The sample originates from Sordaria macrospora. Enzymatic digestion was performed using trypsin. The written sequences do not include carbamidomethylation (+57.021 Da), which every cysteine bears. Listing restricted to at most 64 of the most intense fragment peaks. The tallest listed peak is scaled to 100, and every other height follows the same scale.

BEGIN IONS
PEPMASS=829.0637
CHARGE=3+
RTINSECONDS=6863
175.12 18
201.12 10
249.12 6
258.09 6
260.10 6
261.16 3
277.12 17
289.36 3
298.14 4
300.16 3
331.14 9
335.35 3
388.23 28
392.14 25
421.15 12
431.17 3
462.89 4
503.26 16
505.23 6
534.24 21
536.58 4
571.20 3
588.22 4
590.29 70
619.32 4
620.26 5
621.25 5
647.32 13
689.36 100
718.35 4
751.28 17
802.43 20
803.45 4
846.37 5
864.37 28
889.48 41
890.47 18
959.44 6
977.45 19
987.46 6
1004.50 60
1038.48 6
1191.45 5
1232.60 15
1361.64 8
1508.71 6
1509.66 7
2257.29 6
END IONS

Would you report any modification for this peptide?
No, none.

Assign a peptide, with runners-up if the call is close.
QMAPCYLIFEDLDSLVSDNVR
Certainty: firm
Alternative assignments: none found

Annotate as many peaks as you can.
175.12 y1; 388.23 y3; 503.26 y4; 590.29 y5; 689.36 y6; 802.43 y7; 889.48 y8; 1004.50 y9; 1232.60 y11; 1361.64 y12; 1508.71 y13; 260.10 b2; 331.14 b3; 588.22 b5; 751.28 b6; 864.37 b7; 977.45 b8; 987.46 y9-NH3; 571.20 b5-NH3; 846.37 b7-H2O; 959.44 b8-H2O; 201.12 internal SL; 249.12 internal FE-CO; 258.09 internal PC; 261.16 internal IF; 277.12 internal FE; 392.14 internal FED; 421.15 internal PCY; 505.23 internal IFED; 534.24 internal PCYL; 647.32 internal PCYLI

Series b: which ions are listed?
b2, b3, b5, b6, b7 and b8.

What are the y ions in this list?
y1, y3, y4, y5, y6, y7, y8, y9, y11, y12 and y13.

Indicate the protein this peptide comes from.
ATPase AAA-type core domain-containing protein (SMACR_07897, A0A8S8ZKF0), residues 296 to 316.